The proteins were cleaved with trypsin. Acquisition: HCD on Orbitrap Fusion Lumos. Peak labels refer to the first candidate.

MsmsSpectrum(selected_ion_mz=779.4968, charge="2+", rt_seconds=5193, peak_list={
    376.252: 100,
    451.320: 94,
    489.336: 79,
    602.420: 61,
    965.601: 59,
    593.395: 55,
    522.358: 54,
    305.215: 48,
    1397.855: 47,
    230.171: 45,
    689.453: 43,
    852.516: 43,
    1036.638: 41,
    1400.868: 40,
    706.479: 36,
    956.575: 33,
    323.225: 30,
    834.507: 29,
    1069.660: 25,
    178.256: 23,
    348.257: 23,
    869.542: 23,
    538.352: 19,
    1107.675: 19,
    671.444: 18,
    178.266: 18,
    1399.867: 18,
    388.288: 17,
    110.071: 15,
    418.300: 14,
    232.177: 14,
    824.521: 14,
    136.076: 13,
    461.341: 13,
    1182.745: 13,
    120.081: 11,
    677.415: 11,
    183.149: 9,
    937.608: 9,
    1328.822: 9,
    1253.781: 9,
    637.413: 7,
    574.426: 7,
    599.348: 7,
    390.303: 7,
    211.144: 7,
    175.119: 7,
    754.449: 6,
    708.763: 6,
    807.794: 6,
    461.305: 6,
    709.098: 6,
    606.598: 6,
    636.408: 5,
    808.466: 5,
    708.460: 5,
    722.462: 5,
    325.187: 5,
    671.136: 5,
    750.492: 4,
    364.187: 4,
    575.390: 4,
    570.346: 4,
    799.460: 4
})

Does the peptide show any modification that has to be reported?
Yes. Modification list: a TMTpro tag on the N-terminus and a TMTpro tag on K9.

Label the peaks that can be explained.
| m/z | ion |
|---|---|
| 451.320 | y1 +K[+304.2071] |
| 522.358 | y2 +A |
| 593.395 | y3 +A |
| 706.479 | y4 +L |
| 869.542 | y5 +Y |
| 956.575 | y6 +S |
| 1069.660 | y7 +L |
| 1182.745 | y8 +I |
| 376.252 | b1 +[+304.2071]-A |
| 489.336 | b2 +I |
| 602.420 | b3 +L |
| 689.453 | b4 +S |
| 852.516 | b5 +Y |
| 965.601 | b6 +L |
| 1036.638 | b7 +A |
| 1107.675 | b8 +A |
| 671.444 | b4-H2O |
| 834.507 | b5-H2O |
| 348.257 | a1 |
| 461.341 | a2 |
| 574.426 | a3 |
| 824.521 | a5 |
| 937.608 | a6 |
| 364.187 | internal LSY |
| 136.076 | Imm-Y |
| 305.215 | tag ion |

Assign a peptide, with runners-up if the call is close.
[+304.2071]-AILSYLAAK[+304.2071] 99%